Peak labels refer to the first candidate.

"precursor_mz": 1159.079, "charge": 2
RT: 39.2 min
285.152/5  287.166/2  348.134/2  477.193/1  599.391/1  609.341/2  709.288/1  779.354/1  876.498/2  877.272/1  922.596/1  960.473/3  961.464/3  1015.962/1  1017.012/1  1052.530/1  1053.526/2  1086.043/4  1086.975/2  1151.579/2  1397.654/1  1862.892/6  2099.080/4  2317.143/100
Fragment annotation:
y3+	348.134
y13+	1397.654
y18+	1862.892
y19++	960.473
y20++	1017.012
y21++	1052.530
b3+	285.152
b7+	609.341
b21+	2099.080
y4-H2O+	477.193
Ranked matches:
- VNAIGPGPTLPSVHQAPGEFEAE - 90%
Modifications: none
Share of listed intensity explained: 18%
Source protein: SDR pteridine reductase (CCNA_00422, A0A0H3C5D6)
Protein positions: 177-199
Observed mass: 2316.143 Da

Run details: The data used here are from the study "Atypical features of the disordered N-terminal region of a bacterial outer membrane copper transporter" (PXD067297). Biological source: Caulobacter vibrioides NA1000. The sample: strain: NA1000; medium: PYE. Enzyme used for proteolysis: trypsin. Data acquired on timsTOF Pro.